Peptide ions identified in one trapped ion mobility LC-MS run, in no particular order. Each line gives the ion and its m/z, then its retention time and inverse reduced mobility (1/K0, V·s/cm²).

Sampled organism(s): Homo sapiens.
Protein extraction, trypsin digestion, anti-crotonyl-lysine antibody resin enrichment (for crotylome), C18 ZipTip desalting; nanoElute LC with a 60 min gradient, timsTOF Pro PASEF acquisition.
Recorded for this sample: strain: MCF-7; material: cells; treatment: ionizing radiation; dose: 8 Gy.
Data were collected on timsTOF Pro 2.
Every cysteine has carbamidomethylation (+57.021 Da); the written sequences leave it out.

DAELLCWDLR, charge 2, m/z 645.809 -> 1/K0 0.935, RT 62.4 min
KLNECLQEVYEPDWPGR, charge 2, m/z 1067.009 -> 1/K0 1.203, RT 44.0 min
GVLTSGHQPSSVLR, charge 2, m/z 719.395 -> 1/K0 1.043, RT 15.4 min
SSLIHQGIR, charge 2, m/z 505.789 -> 1/K0 0.876, RT 7.4 min
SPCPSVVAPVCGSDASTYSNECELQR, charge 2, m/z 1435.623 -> 1/K0 1.348, RT 37.6 min
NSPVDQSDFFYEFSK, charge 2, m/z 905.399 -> 1/K0 1.113, RT 59.4 min
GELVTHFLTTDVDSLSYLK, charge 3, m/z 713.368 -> 1/K0 0.930, RT 70.7 min
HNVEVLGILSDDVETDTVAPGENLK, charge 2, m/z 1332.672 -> 1/K0 1.335, RT 64.4 min
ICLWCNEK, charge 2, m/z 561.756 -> 1/K0 0.886, RT 26.3 min
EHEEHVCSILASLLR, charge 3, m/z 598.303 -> 1/K0 0.886, RT 55.3 min
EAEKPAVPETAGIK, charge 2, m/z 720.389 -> 1/K0 1.002, RT 12.5 min
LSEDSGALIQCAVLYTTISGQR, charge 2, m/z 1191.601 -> 1/K0 1.283, RT 71.4 min
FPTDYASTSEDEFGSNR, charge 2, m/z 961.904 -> 1/K0 1.118, RT 34.5 min
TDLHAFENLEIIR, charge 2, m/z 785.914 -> 1/K0 1.053, RT 55.3 min
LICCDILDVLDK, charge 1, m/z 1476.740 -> 1/K0 1.015, RT 71.5 min
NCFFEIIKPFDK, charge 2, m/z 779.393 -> 1/K0 1.083, RT 59.8 min
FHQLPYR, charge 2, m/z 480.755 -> 1/K0 0.820, RT 8.5 min
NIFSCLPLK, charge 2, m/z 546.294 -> 1/K0 0.876, RT 54.6 min
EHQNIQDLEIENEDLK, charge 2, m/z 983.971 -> 1/K0 1.163, RT 30.5 min
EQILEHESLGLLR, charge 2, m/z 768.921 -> 1/K0 1.046, RT 42.2 min
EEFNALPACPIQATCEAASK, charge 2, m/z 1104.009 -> 1/K0 1.232, RT 46.7 min
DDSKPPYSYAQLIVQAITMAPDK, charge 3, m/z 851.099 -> 1/K0 0.969, RT 85.0 min
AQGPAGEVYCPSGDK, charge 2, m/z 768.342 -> 1/K0 1.012, RT 12.2 min
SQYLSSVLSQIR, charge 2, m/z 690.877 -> 1/K0 1.005, RT 53.1 min
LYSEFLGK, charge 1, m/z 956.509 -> 1/K0 1.196, RT 29.9 min
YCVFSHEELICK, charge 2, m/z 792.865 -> 1/K0 1.087, RT 30.1 min
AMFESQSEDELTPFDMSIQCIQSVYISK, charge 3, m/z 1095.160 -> 1/K0 1.095, RT 84.0 min
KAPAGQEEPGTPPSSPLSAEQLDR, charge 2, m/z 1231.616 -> 1/K0 1.260, RT 27.0 min
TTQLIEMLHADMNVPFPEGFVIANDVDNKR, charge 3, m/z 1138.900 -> 1/K0 1.166, RT 80.6 min
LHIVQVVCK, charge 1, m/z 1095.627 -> 1/K0 0.832, RT 16.6 min
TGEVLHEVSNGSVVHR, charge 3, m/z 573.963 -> 1/K0 0.852, RT 13.1 min
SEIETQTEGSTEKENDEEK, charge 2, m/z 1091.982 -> 1/K0 1.185, RT 6.0 min
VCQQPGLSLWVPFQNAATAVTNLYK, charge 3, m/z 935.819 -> 1/K0 1.030, RT 86.4 min
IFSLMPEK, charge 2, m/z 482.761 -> 1/K0 0.830, RT 38.4 min